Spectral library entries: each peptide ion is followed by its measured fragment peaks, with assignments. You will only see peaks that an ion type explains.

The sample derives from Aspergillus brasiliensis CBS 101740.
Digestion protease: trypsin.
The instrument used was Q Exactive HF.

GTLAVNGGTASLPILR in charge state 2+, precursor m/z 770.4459
172.071; 6 [NG internal]
175.120; 10 [y1+]
227.176; 6 [IL internal]
244.166; 10 [a3+]
254.149; 47 [b3-H2O+]
272.160; 23 [b3+]
298.173; 6 [SLP internal]
315.201; 13 [a4+]
343.199; 27 [b4+]
424.254; 6 [b5-H2O+]
481.310; 6 [y4-NH3+]
498.339; 29 [y4+]
611.420; 8 [y5+]
698.455; 17 [y6+]
870.536; 14 [y8+]
927.556; 21 [y9+]
984.580; 57 [y10+]
1080.607; 7 [y11-H2O+]
1081.596; 15 [y11-NH3+]
1098.627; 100 [y11+]
1197.688; 41 [y12+]
1268.729; 11 [y13+]
Certainty: confident

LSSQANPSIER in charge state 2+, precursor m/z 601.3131
84.045; 12 [immonium E-H2O]
86.097; 56 [immonium L/I]
101.071; 27 [immonium Q]
102.055; 10 [immonium E]
112.087; 14 [immonium R-NH3]
173.128; 38 [a2+]
175.118; 96 [y1+]
183.113; 11 [b2-H2O+]
201.123; 29 [b2+]
270.145; 14 [b3-H2O+]
286.154; 22 [y2-H2O+]
287.132; 12 [y2-NH3+]
304.163; 13 [y2+]
504.273; 10 [y4+]
715.374; 65 [y6+]
786.408; 100 [y7+]
897.440; 18 [y8-NH3+]
914.467; 17 [y8+]
1001.500; 33 [y9+]
1088.530; 22 [y10+]
Certainty: confident